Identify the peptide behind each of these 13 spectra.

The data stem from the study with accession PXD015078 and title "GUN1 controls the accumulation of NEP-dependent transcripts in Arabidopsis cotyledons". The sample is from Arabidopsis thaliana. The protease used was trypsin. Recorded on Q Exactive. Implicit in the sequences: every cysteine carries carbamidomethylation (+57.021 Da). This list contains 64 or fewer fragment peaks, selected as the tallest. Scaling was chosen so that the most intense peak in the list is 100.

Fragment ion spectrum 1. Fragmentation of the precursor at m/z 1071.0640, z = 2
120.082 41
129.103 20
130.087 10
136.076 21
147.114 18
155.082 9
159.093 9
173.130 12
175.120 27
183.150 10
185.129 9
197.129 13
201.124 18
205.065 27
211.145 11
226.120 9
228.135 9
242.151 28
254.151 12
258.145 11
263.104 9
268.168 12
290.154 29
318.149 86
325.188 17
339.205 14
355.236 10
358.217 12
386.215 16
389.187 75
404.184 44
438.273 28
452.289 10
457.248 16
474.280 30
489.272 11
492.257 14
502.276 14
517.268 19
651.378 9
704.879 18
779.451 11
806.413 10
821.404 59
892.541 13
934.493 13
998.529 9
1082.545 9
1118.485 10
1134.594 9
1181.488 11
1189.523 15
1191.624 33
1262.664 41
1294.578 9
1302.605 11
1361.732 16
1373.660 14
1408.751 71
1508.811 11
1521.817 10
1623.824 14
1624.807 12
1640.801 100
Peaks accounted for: 821.404 = y6, 120.082 = imm(F), 1262.664 = y11, 1191.624 = y10, 175.120 = y1, 201.124 = b2, 1361.732 = y12, 1623.824 = y14, 934.493 = y7, 173.130 = a2, 358.217 = IPF internal, 258.145 = b3, 1508.811 = y13, 228.135 = VAG internal, 1134.594 = y9
Peptide: TVGFLDFVAGSLIPFCLER, 0.99
Modifications: only the fixed ones; Chemical formula: C100H153N23O27S; Calculated monoisotopic mass: 2140.1027 Da; Observed mass: 2140.113 Da; Order not fixed by the main ion series: T1-V2, F4-L5, S11-L12, P14-E18

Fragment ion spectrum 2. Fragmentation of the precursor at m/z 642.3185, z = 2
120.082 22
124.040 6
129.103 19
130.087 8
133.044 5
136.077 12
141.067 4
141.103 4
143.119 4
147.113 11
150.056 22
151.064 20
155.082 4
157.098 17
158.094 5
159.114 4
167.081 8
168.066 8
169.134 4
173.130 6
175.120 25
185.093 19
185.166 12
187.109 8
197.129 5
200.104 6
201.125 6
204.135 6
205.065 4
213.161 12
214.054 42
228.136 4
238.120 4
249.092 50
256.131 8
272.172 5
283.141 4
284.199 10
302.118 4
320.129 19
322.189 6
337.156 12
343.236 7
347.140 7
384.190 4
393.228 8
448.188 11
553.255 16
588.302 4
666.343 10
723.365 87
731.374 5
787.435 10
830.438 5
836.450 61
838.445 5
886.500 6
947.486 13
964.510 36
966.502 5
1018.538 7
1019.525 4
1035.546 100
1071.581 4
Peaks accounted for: 1035.546 = y9, 723.365 = y6, 836.450 = y7, 249.092 = b2, 964.510 = y8, 175.120 = y1, 120.082 = imm(F), 185.093 = b2-CH4SO, 320.129 = b3, 553.255 = y4, 947.486 = y8-NH3, 448.188 = b4, 284.199 = LGL internal, 666.343 = y5, 393.228 = y3, 256.131 = b3-CH4SO, 347.140 = M[+15.9949]AQ internal, 200.104 = AQ internal, 322.189 = y2, 158.094 = y1-NH3, 731.374 = b7, 133.044 = imm(C(cam)), 302.118 = b3-H2O, 384.190 = b4-CH4SO
Peptide: TM[+15.9949]AQLGLCAFR, 0.99
Modifications: oxidation on M2; Chemical formula: C54H90N16O16S2; Calculated monoisotopic mass: 1282.6162 Da; Observed mass: 1282.622 Da; Order not fixed by the main ion series: T1-M2

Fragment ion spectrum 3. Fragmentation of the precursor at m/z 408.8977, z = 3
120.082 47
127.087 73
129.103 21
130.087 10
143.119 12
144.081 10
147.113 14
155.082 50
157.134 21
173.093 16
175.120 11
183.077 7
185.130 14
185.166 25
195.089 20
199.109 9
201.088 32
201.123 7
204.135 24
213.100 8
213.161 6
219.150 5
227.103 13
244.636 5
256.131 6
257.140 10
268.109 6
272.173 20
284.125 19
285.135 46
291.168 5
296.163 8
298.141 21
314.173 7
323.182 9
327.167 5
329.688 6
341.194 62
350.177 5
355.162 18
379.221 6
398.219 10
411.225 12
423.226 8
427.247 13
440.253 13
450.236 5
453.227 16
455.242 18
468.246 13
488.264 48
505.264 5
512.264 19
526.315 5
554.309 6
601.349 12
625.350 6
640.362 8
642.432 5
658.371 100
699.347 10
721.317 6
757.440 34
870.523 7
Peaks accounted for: 658.371 = y6, 127.087 = a2, 341.194 = y3, 155.082 = b2, 488.264 = y4, 120.082 = imm(F), 285.135 = FH internal, 757.440 = y7, 201.088 = EA internal, 185.166 = LV-CO internal, 204.135 = y2, 157.134 = AL-CO internal, 298.141 = PEA internal, 129.103 = y1-H2O, 195.089 = HG internal, 284.125 = b3, 355.162 = b4, 455.242 = GLFH internal, 173.093 = EA-CO internal, 147.113 = y1, 185.130 = AL internal, 468.246 = b5, 427.247 = y8-NH3 2+, 440.253 = a5, 227.103 = PE internal, 601.349 = y5, 411.225 = PEAL internal, 257.140 = FH-CO internal, 130.087 = y1-NH3, 398.219 = LFH internal, 199.109 = PE-CO internal, 323.182 = y3-H2O, 296.163 = EAL-H2O internal, 183.077 = EA-H2O internal, 870.523 = y8, 314.173 = EAL internal, 256.131 = a3, 329.688 = y6 2+, 213.161 = LV internal, 379.221 = y7 2+, 450.236 = b5-H2O, 327.167 = a4, 244.636 = y4 2+
Peptide: GPEALVGLFHGK, 0.99
Modifications: none; Chemical formula: C57H89N15O15; Calculated monoisotopic mass: 1223.6663 Da; Observed mass: 1223.671 Da; Order not fixed by the main ion series: G1-P2

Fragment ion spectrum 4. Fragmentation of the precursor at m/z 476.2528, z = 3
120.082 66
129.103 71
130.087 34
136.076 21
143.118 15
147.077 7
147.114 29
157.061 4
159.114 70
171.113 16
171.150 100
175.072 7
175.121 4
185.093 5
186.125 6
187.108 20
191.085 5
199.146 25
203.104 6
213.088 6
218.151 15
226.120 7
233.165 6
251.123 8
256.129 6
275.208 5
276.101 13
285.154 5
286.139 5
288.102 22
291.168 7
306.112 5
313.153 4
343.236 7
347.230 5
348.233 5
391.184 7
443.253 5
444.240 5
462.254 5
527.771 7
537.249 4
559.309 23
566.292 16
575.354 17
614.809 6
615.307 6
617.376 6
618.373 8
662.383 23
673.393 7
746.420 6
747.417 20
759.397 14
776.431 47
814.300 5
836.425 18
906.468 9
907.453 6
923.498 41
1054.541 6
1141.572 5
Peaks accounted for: 171.150 = a2, 129.103 = y1-H2O, 159.114 = VS-CO internal, 120.082 = imm(F), 776.431 = y7, 923.498 = y8, 130.087 = y1-NH3, 147.114 = y1, 199.146 = b2, 662.383 = y6, 288.102 = SSM-H2O internal, 187.108 = VS internal, 575.354 = y5, 759.397 = y7-NH3, 906.468 = y8-NH3, 147.077 = SS-CO internal, 175.072 = SS internal, 527.771 = y9 2+, 615.307 = y11 2+ isotope, 614.809 = y11 2+, 1054.541 = y9, 275.208 = y2, 462.254 = y8 2+, 306.112 = SSM internal, 1141.572 = y10, 157.061 = SS-H2O internal
Peptide: VVSSMFNSVSNKK, 0.99
Modifications: none; Chemical formula: C61H103N17O20S; Calculated monoisotopic mass: 1425.7286 Da; Observed mass: 1425.737 Da; Order not fixed by the main ion series: V9-N11

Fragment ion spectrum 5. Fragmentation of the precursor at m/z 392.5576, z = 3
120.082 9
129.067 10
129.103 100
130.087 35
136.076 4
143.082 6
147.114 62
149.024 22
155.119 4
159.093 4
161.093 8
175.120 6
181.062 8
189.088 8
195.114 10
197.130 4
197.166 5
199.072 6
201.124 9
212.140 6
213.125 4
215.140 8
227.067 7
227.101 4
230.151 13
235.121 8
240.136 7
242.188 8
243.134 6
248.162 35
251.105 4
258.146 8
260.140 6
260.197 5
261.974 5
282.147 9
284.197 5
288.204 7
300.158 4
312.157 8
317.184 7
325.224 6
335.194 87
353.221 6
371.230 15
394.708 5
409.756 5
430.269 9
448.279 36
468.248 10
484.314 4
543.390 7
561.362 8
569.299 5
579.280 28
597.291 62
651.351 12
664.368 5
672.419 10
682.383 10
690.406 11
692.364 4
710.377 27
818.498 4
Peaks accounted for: 129.103 = y1-H2O, 335.194 = y3, 597.291 = b5-H2O, 147.114 = y1, 448.279 = y4, 130.087 = y1-NH3, 248.162 = y2, 710.377 = b6-H2O, 371.230 = IKE internal, 230.151 = y2-H2O, 690.406 = y6, 468.248 = b4-H2O, 201.124 = LS internal, 430.269 = y4-H2O, 258.146 = KE internal, 235.121 = b4-NH3 2+, 161.093 = ST-CO internal, 242.188 = IK internal, 215.140 = EL-CO internal, 561.362 = y5, 189.088 = ST internal, 317.184 = y3-H2O, 240.136 = KE-H2O internal, 227.067 = b2-H2O, 243.134 = EL internal, 353.221 = IKE-H2O internal, 409.756 = y7 2+, 818.498 = y7, 159.093 = y3-H2O 2+, 484.314 = IKEL internal
Peptide: EDIKELLSTK, 0.99
Modifications: none; Chemical formula: C51H90N12O19; Calculated monoisotopic mass: 1174.6445 Da; Observed mass: 1174.651 Da; Order not fixed by the main ion series: E1-I3

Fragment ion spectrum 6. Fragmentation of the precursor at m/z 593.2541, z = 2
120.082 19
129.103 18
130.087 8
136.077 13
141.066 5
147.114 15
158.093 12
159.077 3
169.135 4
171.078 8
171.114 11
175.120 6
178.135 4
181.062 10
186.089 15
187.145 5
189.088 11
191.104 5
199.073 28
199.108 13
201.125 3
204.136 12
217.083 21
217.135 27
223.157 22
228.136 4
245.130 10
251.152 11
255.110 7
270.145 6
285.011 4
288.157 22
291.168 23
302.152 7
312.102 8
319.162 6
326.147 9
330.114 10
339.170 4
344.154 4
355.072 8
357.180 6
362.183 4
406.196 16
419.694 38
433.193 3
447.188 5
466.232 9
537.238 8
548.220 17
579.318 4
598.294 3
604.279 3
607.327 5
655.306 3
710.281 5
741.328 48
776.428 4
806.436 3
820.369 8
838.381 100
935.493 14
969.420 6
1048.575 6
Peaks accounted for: 838.381 = y8, 741.328 = y7, 419.694 = y8 2+, 199.073 = b2-H2O, 217.135 = PF-CO internal, 291.168 = y3, 217.083 = b2, 120.082 = imm(F), 129.103 = y1-H2O, 548.220 = PFGMD internal, 406.196 = y4, 147.114 = y1, 204.136 = y2, 189.088 = a2, 245.130 = PF internal, 330.114 = b3-H2O, 130.087 = y1-NH3, 537.238 = y5, 820.369 = y8-H2O, 302.152 = PFG internal, 969.420 = y9, 433.193 = MPFG internal
Peptide: ESMPFGMDSGK, 0.99
Modifications: none; Chemical formula: C49H76N12O18S2; Calculated monoisotopic mass: 1184.4842 Da; Observed mass: 1184.494 Da; Order not fixed by the main ion series: E1-S2, F5-G6

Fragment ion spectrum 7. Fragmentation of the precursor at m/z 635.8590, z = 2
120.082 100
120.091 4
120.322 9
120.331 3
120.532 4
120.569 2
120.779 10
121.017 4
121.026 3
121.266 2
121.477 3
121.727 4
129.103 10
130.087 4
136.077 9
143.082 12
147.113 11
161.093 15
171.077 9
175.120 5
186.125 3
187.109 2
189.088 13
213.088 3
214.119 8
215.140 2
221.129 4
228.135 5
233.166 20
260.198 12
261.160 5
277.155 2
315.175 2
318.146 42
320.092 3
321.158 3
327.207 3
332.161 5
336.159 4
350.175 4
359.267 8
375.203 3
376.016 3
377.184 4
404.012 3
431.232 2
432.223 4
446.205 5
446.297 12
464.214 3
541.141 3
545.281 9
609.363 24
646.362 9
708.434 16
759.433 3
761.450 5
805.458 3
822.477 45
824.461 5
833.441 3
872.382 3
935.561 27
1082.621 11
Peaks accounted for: 120.082 = imm(F), 822.477 = y7, 318.146 = b3-H2O, 935.561 = y8, 609.363 = y5, 233.166 = FL-CO internal, 708.434 = y6, 161.093 = a2, 189.088 = b2, 446.297 = y4, 260.198 = y2, 1082.621 = y9, 147.113 = y1, 129.103 = y1-H2O, 171.077 = b2-H2O, 136.077 = imm(Y), 359.267 = y3, 214.119 = NV internal, 261.160 = FL internal, 228.135 = LN internal, 332.161 = VYS-H2O internal, 336.159 = b3, 130.087 = y1-NH3, 350.175 = VYS internal, 377.184 = NVY internal, 186.125 = NV-CO internal, 464.214 = NVYS internal, 327.207 = LNV internal, 375.203 = FLN internal, 187.109 = SV internal, 431.232 = b4-H2O
Peptide: STFLNVYSVLK, 0.99
Modifications: none; Chemical formula: C60H95N13O17; Calculated monoisotopic mass: 1269.6969 Da; Observed mass: 1269.703 Da; Order not fixed by the main ion series: S1-T2

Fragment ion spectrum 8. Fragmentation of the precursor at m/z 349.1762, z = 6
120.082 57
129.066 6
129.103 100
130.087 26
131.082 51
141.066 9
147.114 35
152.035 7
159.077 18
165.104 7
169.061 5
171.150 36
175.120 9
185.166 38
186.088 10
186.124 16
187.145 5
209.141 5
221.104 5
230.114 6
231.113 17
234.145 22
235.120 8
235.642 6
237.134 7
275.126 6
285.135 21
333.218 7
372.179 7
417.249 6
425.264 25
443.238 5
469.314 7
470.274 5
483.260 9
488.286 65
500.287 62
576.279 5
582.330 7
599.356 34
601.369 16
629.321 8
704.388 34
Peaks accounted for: 129.103 = y1-H2O, 120.082 = imm(F), 131.082 = a2, 147.114 = y1, 704.388 = y6, 130.087 = y1-NH3, 234.145 = y2, 159.077 = b2, 141.066 = b2-H2O, 372.179 = PHH internal, 333.218 = y3, 230.114 = b3, 235.642 = y4 2+, 470.274 = y4
Peptide: ASAGQFHHM[+15.9949]FAGKPHHVSK, 0.90
Modifications: oxidation on M9; Chemical formula: C93H136N30O24S; Calculated monoisotopic mass: 2089.0064 Da; Observed mass: 2089.014 Da; Order not fixed by the main ion series: A1-S2, G4-K13, P14-H15

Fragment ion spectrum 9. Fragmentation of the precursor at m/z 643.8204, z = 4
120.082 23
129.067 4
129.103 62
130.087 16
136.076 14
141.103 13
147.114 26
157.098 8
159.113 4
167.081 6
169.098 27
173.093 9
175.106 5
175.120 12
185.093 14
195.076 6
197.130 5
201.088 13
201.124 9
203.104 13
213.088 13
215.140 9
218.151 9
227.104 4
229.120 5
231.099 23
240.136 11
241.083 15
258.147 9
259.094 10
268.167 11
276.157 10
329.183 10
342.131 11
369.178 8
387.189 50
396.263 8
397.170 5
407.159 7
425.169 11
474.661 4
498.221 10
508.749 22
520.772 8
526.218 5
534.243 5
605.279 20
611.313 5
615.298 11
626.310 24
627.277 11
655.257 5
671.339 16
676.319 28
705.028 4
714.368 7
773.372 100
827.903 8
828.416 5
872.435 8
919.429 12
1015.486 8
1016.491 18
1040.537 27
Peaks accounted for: 773.372 = y7, 129.103 = y1-H2O, 387.189 = y7 2+, 676.319 = y6, 169.098 = PA internal, 1040.537 = y10, 147.114 = y1, 231.099 = a2, 605.279 = y5, 130.087 = y1-NH3, 241.083 = b2-H2O, 141.103 = PA-CO internal, 201.088 = AE internal, 203.104 = y3 2+, 268.167 = PAV internal, 240.136 = PAA internal, 342.131 = b3-H2O, 259.094 = b2, 276.157 = y2, 498.221 = PAAEE internal, 173.093 = AE-CO internal, 201.124 = EV-CO internal, 258.147 = y2-H2O, 396.263 = KPAV internal, 369.178 = PAAE internal, 872.435 = y8, 520.772 = y10 2+, 229.120 = EV internal, 197.130 = VP internal, 534.243 = y4
Peptide: EETTTEVKVEEEKPAVPAAEEEK, 0.99
Modifications: none; Chemical formula: C109H178N26O45; Calculated monoisotopic mass: 2571.2439 Da; Observed mass: 2571.252 Da; Order not fixed by the main ion series: T3-K13, P14-A15

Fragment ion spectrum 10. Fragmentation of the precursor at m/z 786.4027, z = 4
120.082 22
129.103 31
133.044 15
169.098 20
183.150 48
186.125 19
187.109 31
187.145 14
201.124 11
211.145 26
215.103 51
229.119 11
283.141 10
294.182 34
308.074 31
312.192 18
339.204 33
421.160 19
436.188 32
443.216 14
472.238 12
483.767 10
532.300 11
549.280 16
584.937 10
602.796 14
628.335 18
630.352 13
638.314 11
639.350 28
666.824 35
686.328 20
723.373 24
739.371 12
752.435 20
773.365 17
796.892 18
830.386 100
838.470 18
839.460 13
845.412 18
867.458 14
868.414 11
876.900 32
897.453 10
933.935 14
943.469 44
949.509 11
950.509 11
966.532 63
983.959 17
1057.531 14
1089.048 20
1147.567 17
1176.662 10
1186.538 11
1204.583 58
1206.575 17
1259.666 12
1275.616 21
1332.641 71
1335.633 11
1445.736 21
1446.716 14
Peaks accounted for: 830.386 = y7, 1332.641 = y13, 966.532 = b9, 1204.583 = y11, 215.103 = b2, 183.150 = PI-CO internal, 943.469 = y8, 666.824 = y13 2+, 294.182 = PLT-H2O internal, 339.204 = PIQ internal, 436.188 = y3, 876.900 = y16 2+, 308.074 = CM[+15.9949] internal, 187.109 = a2, 129.103 = y1-H2O, 211.145 = PI internal, 723.373 = y14 2+, 120.082 = imm(F), 1445.736 = y14, 1275.616 = y12, 1089.048 = y20 2+, 686.328 = y5, 186.125 = GK internal, 421.160 = ICM[+15.9949] internal, 796.892 = y15 2+, 628.335 = b6, 312.192 = PLT internal, 838.470 = b8, 983.959 = y18 2+, 1147.567 = y10, 773.365 = y6, 549.280 = y4, 133.044 = imm(C(cam)), 602.796 = y11 2+, 443.216 = b4, 630.352 = b12-H2O 2+, 472.238 = y8 2+, 950.509 = b9-NH3 isotope, 201.124 = DL-CO internal, 532.300 = b10 2+, 229.119 = DL internal, 638.314 = y12 2+, 949.509 = b9-NH3, 897.453 = b16-NH3 2+, 584.937 = y16 3+, 1176.662 = b11, 483.767 = b9 2+
Peptide: VDLDGKPIQPLTICM[+15.9949]IGAGGFIGSHLCEK, 0.99
Modifications: oxidation on M15; Chemical formula: C137H224N36O42S3; Calculated monoisotopic mass: 3141.5661 Da; Observed mass: 3141.582 Da; Order not fixed by the main ion series: V1-D2, L3-D4, G5-K6, P7-I8, T12-I13, G20-F21, C27-K29

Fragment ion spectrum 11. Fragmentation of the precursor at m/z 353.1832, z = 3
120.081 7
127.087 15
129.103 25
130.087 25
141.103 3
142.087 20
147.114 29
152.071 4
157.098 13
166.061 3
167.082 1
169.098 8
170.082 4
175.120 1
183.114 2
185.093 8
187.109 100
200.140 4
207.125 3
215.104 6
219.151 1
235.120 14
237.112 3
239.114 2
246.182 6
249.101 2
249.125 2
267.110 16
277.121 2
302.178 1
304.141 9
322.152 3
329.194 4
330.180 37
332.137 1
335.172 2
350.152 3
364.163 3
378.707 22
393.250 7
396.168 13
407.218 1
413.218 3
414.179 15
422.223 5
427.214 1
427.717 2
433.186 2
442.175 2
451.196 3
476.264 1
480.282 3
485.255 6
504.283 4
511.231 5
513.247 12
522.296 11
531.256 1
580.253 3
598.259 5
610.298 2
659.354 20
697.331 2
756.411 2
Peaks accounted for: 187.109 = a2, 330.180 = y5 2+, 147.114 = y1, 130.087 = y1-NH3, 129.103 = y1-H2O, 378.707 = y6 2+, 659.354 = y5, 267.110 = HE internal, 414.179 = HEF internal, 235.120 = PH internal, 396.168 = HEF-H2O internal, 157.098 = SP-CO internal, 513.247 = HEFV internal, 522.296 = y4, 304.141 = SPH-H2O internal, 185.093 = SP internal, 393.250 = y3, 120.081 = imm(F), 215.104 = b2, 246.182 = y2, 422.223 = y7 2+, 511.231 = PHEF internal, 504.283 = y4-H2O, 413.218 = y7-H2O 2+, 364.163 = PHE internal, 451.196 = SPHE internal, 207.125 = PH-CO internal, 322.152 = SPH internal, 249.101 = HE-H2O internal, 756.411 = y6, 239.114 = HE-CO internal, 610.298 = PHEFV internal, 277.121 = EF internal, 249.125 = EF-CO internal, 167.082 = SP-H2O internal
Peptide: DVSPHEFVK, 0.99
Modifications: none; Chemical formula: C48H72N12O15; Calculated monoisotopic mass: 1056.5240 Da; Observed mass: 1056.528 Da; Order not fixed by the main ion series: D1-V2

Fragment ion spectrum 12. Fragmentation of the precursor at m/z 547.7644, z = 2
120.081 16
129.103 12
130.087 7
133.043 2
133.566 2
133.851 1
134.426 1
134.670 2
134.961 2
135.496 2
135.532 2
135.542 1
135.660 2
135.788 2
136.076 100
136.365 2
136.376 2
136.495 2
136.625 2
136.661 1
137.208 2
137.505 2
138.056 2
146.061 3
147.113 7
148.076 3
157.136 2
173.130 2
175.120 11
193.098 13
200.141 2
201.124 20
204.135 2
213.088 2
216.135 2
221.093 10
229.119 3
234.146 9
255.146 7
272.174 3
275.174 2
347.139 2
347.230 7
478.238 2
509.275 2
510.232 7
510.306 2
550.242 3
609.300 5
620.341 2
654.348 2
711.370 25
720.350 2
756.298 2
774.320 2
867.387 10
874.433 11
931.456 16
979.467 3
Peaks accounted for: 136.076 = imm(Y), 711.370 = y7, 201.124 = LS internal, 931.456 = y9, 193.098 = a2, 129.103 = y1-H2O, 874.433 = y8, 221.093 = b2, 234.146 = y2, 147.113 = y1, 130.087 = y1-NH3, 347.230 = y3, 173.130 = LS-CO internal, 654.348 = y6, 216.135 = y2-H2O
Peptide: YGYGGSYLSK, 0.99
Modifications: none; Chemical formula: C51H71N11O16; Calculated monoisotopic mass: 1093.5080 Da; Observed mass: 1093.514 Da; Order not fixed by the main ion series: G5-Y7

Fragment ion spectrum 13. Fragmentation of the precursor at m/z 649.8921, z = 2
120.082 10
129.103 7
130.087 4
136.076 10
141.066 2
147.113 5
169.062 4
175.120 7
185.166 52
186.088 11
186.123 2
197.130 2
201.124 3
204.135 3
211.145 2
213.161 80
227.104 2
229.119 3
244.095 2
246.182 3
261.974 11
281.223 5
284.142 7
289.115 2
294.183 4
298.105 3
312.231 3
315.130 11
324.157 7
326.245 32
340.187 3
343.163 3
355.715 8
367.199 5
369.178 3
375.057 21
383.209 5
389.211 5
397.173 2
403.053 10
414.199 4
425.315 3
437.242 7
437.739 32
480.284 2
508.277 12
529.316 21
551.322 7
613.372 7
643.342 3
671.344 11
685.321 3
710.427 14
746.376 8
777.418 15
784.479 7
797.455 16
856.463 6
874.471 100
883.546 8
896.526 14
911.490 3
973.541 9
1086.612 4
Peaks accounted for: 874.471 = y8, 213.161 = b2, 185.166 = a2, 326.245 = b3, 437.739 = y8 2+, 777.418 = y7, 508.277 = PPELA internal, 671.344 = PPELAY internal, 136.076 = imm(Y), 973.541 = y9, 324.157 = PPE internal, 437.242 = PPEL internal, 129.103 = y1-H2O, 551.322 = y5, 856.463 = y8-H2O, 367.199 = y3, 147.113 = y1, 389.211 = y7 2+, 130.087 = y1-NH3, 294.183 = VPP internal, 204.135 = y2, 340.187 = PEL internal, 312.231 = VIV internal, 425.315 = b4, 186.123 = y2-H2O, 197.130 = VP internal, 227.104 = PE internal
Peptide: LVIVPPELAYGK, 0.99
Modifications: none; Chemical formula: C63H103N13O16; Calculated monoisotopic mass: 1297.7646 Da; Observed mass: 1297.770 Da; Order not fixed by the main ion series: L1-V2, P6-E7, L8-A9